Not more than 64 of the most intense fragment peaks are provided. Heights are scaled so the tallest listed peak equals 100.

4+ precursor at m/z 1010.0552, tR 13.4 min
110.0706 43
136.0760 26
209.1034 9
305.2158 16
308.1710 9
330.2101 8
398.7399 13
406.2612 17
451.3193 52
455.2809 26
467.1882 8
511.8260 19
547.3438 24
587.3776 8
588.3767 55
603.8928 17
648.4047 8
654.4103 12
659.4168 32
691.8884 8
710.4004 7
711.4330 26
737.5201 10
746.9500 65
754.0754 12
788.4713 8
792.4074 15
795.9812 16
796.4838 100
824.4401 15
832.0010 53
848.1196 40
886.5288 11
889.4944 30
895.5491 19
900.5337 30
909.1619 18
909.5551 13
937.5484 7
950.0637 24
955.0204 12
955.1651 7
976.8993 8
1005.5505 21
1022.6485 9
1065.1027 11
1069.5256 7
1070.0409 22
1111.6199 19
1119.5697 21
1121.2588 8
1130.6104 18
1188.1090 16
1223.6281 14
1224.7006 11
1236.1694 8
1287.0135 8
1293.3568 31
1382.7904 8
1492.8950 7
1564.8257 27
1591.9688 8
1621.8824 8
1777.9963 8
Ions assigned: 110.0706 -> immonium H, 209.1034 -> AH internal, 305.2158 -> whole tag, 308.1710 -> VAH internal, 330.2101 -> y(3)^2, 398.7399 -> y(4)^2, 451.3193 -> y(1), 455.2809 -> y(5)^2, 467.1882 -> HVDD internal, 511.8260 -> b(4)^2, 547.3438 -> b(5)^2, 588.3767 -> y(2), 603.8928 -> b(6)^2, 654.4103 -> b(7)^2, 659.4168 -> y(3), 691.8884 -> y(10)^2, 710.4004 -> b(15)^3, 711.4330 -> b(8)^2, 737.5201 -> b(1), 746.9500 -> b(9)^2, 754.0754 -> b(16)^3, 792.4074 -> y(19)^3, 796.4838 -> y(4), 824.4401 -> b(18)^3, 832.0010 -> b(11)^2, 848.1196 -> b(19)^3, 889.4944 -> y(14)^2, 900.5337 -> b(12)^2, 909.5551 -> y(5), 950.0637 -> b(13)^2, 955.0204 -> y(15)^2, 1005.5505 -> precursor-18^4, 1022.6485 -> b(4), 1065.1027 -> b(15)^2, 1070.0409 -> y(17)^2, 1111.6199 -> y(7), 1119.5697 -> y(18)^2, 1130.6104 -> b(16)^2, 1188.1090 -> y(19)^2, 1223.6281 -> y(20)^2, 1224.7006 -> y(8), 1236.1694 -> b(18)^2, 1382.7904 -> y(10), 1492.8950 -> b(9), 1564.8257 -> b(25)^2, 1591.9688 -> b(10), 1777.9963 -> y(14)
Possible sequences: {"[+304.2071]-K[+304.2071]VADALTNAVAHVDDMPNALSALSDLHAHK[+304.2071]": 0.99}
Molecular formula: C158[13C]21H293N43[15N]6O53S
Theoretical neutral mass: 4036.1986 Da
Matched intensity: 83%
Bonds covered: 23 of 29
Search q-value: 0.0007
From protein: Hemoglobin subunit alpha (HBA1, P69905)
Location: 62-91
Neutral mass: 4036.192 Da
Residues whose order the peaks leave open: V2-D4, P17-N18, S21-A22, S24-D25

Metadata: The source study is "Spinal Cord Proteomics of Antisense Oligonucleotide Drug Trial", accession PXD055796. Species of origin: Homo sapiens. Experimental condition: run type: fraction series; material: spinal cord tissue; extract: high-pH reversed-phase peptide fraction; fraction: 24. The proteins had been digested by trypsin. Mass spectrometer: Orbitrap Astral. Fragmentation method: HCD.